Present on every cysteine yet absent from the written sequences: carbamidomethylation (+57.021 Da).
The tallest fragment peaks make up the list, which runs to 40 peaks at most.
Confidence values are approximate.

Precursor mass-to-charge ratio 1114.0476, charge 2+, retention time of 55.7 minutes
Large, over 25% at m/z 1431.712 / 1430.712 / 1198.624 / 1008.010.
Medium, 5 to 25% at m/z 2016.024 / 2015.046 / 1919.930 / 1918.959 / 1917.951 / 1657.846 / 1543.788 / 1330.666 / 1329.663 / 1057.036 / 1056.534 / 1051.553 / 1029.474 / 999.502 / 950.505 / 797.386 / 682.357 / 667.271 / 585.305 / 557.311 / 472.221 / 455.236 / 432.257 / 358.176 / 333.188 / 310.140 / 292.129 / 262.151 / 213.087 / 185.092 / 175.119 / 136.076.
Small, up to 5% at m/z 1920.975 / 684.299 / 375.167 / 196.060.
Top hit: DPPPYNLTMFTGNAYIVASR - firm, 99%
Modified residues: none
Elemental formula: C101H151N25O30S
Theoretical neutral mass: 2226.0779 Da
Share of listed intensity explained: 91%
Cleavages seen: 14 of 19
From protein: Beta-1,3-galactosyl-O-glycosyl-glycoprotein beta-1,6-N-acetylglucosaminyltransferase 3 (GCNT3, O95395)
Taxon: Homo sapiens
Measured neutral mass: 2226.081 Da
Peak assignments: 175.119 -> y1 +R, 262.151 -> y2 +S, 333.188 -> y3 +A, 432.257 -> y4 +V, 950.505 -> y9, 1051.553 -> y10 +T, 1198.624 -> y11 +F, 1329.663 -> y12 +M, 1430.712 -> y13 +T, 1543.788 -> y14 +L, 1657.846 -> y15 +N, 1917.951 -> y17 +PY, 1008.010 -> y18++ +P, 1056.534 -> y19++ +P, 213.087 -> b2 +DP, 310.140 -> b3 +P, 684.299 -> b6 +PYN, 797.386 -> b7 +L, 1029.474 -> b9 +TM, 999.502 -> y18-NH3++, 292.129 -> b3-H2O, 667.271 -> b6-NH3, 185.092 -> a2, 358.176 -> int. PPY, 375.167 -> int. PYN, 472.221 -> int. PPYN, 585.305 -> int. PPYNL, 682.357 -> int. PPPYNL, 136.076 -> Y immonium, 1057.036 -> y19++ isotope, 1330.666 -> y12 isotope, 1431.712 -> y13 isotope, 1918.959 -> y17 isotope

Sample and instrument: Source species: Homo sapiens. Enzyme used for proteolysis: trypsin. Fragmentation mode: HCD.